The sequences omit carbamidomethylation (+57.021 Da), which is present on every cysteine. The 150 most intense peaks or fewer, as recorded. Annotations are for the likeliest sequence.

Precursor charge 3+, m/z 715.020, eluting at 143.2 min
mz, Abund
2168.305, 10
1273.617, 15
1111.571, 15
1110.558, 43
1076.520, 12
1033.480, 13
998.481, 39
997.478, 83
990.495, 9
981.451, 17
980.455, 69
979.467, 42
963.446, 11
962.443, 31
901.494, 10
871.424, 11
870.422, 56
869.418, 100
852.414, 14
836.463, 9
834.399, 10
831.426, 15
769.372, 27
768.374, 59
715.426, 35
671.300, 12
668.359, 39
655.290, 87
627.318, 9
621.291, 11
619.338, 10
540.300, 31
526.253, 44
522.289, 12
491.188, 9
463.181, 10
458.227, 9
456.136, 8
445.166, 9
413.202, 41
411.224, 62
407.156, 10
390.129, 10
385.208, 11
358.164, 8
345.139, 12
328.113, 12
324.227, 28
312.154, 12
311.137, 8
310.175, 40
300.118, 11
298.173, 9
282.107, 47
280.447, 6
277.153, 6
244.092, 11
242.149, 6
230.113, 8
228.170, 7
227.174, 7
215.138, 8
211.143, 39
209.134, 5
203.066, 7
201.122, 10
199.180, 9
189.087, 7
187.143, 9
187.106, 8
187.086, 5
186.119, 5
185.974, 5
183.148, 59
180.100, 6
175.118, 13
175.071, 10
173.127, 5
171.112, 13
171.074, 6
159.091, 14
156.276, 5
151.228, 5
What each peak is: 175.071 a2+, 183.148 int(PL-CO), 187.143 int(LT-CO), 199.180 int(LL-CO), 203.066 b2+, 211.143 int(PL), 215.138 int(LT), 227.174 int(LL), 230.113 int(QT), 242.149 int(LQ), 244.092 int(DQ), 277.153 int(YL), 282.107 b3-H2O+, 298.173 int(SPL), 300.118 b3+, 310.175 y2+, 324.227 int(PLL), 345.139 int(TDQ), 385.208 a4+, 407.156 int(DQY), 411.224 y3+, 413.202 b4+, 458.227 int(LTDQ), 526.253 y4+, 540.300 int(PLLTD), 655.290 y5+, 668.359 int(PLLTDQ), 768.374 y6+, 769.372 y6+ iso1, 852.414 b8-H2O+, 869.418 y7+, 870.422 y7+ iso1, 871.424 y7+ iso2, 979.467 y8-H2O+, 980.455 y8-NH3+, 981.451 y8-NH3+ iso1, 997.478 y8+, 998.481 y8+ iso1, 1033.480 b9+, 1110.558 y9+, 1111.571 y9+ iso1, 1273.617 y10+
Assignment: DSPLLTDQYLQTIEDTYK [high, 99%]
PTMs: none | Explained intensity: 75% | Backbone bonds with an ion: 12 of 17 | Protein's organism: Mytilus edulis | Neutral mass: 2142.038 Da | Order taken from the database: D1-S2, L5-Q8, Y17-K18

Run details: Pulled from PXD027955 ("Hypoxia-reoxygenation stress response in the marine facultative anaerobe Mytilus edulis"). Sample origin: Mytilus edulis. Sample details: material: digestive gland mitochondria; extract: phosphoprotein enrichment; treatment: normoxic control. Proteins were subjected to digestion with trypsin. Mass spectrometer: Q Exactive.